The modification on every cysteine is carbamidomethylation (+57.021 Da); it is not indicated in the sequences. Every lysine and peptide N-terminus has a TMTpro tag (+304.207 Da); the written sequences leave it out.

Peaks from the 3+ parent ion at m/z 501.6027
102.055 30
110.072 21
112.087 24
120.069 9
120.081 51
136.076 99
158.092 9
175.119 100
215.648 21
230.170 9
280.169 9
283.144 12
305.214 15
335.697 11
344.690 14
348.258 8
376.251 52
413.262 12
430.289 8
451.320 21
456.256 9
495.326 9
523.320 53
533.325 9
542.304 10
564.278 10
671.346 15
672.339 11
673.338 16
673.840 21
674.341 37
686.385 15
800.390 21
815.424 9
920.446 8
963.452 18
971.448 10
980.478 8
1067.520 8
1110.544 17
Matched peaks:
ion	m/z
y1	175.119
imm Y	136.076
b2	523.320
b1	376.251
imm F	120.081
imm E	102.055
imm R-NH3	112.087
y3++	215.648
y6-NH3	800.390
y7-NH3	963.452
b3	686.385
y5-NH3	671.346
whole tag	305.214
y5++	344.690
y3-NH3	413.262
y8++	564.278
y4-NH3	542.304
b4	815.424
y4++	280.169
y1-NH3	158.092
a2	495.326
a1	348.258
y7	980.478
y3	430.289
Plausible peptides:
1. AFYEEEVRR (99%)
Modified residues: only the fixed ones
Elemental formula: C61[13C]7H104N16[15N]2O20
Error: +0.9 ppm
Bond coverage: 7 of 8
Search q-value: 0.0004
Observed mass: 1501.786 Da

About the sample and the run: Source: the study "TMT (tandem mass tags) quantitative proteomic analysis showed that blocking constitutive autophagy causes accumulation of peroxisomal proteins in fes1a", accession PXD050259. organism=Arabidopsis thaliana. The sample: material: seedlings; medium: MS solid medium. Digested with trypsin. Instrument = Q Exactive HF; fragmentation = HCD.